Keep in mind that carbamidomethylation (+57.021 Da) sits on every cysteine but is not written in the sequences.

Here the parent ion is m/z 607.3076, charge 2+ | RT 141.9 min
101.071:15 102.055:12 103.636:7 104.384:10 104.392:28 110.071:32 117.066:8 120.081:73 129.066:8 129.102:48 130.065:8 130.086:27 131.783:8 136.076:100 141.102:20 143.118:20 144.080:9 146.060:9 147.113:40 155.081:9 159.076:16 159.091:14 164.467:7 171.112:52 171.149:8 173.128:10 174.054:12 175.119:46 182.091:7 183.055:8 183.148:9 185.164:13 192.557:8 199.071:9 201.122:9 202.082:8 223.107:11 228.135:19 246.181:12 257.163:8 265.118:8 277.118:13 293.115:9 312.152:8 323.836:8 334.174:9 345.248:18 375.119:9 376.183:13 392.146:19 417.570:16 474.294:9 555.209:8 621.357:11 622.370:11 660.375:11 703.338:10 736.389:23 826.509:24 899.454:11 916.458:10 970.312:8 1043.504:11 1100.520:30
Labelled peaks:
147.113,y1
246.181,y2
345.248,y3
474.294,y4
621.357,y5
736.389,y6
899.454,y7
1043.504,y9
1100.520,y10
171.112,b2
228.135,b3
129.102,y1-H2O
130.086,y1-NH3
143.118,a2
202.082,int GGS
277.118,int FE
392.146,int DFE
555.209,int YDFE
102.055,E immonium
120.081,F immonium
136.076,Y immonium
Best candidate: LGGSYDFEVVK - 99%
Elemental formula: C56H84N12O18 | Monoisotopic mass: 1212.6027 Da | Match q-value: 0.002 | Protein: N-acetyltransferase YedL (L490_3623, A0ABR4RMM7) | Protein's organism: Bordetella bronchiseptica | Peptide ends: one end was not made by the enzyme | Residues whose order the peaks leave open: none

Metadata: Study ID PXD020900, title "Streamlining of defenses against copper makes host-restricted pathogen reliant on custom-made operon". Biological source: Bordetella bronchiseptica. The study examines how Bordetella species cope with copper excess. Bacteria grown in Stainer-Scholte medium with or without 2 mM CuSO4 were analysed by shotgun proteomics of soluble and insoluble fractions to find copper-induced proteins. Sample conditions: material: cells; medium: Stainer-Scholte medium. The enzyme used for digestion was trypsin. Instrument of acquisition: Q Exactive.